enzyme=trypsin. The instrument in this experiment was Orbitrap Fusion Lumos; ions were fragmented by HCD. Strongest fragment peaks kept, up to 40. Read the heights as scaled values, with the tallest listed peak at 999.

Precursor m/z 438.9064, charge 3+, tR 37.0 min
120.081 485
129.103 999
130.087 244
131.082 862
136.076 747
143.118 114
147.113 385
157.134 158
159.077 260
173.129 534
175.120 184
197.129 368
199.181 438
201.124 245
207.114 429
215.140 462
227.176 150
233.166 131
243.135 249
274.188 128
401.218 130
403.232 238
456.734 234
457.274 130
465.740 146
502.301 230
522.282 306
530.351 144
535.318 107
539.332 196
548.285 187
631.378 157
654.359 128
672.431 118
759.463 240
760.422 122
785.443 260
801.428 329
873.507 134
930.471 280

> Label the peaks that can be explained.
120.081 imm(F) | 129.103 y1-H2O+ | 130.087 y1-NH3+ | 131.082 a2+ | 147.113 y1+ | 159.077 b2+ | 173.129 y3++ | 401.218 y7++ | 456.734 y8-H2O++ | 465.740 y8++ | 522.282 y9++ | 539.332 y5+ | 654.359 y6+ | 801.428 y7+ | 930.471 y8+

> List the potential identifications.
SAILEFDHGVVK 0.99

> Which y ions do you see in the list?
y1, y3, y5, y6, y7, y8 and y9.

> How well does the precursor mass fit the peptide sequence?
Using the theoretical m/z of 438.9066, one obtains an error of -0.4 ppm.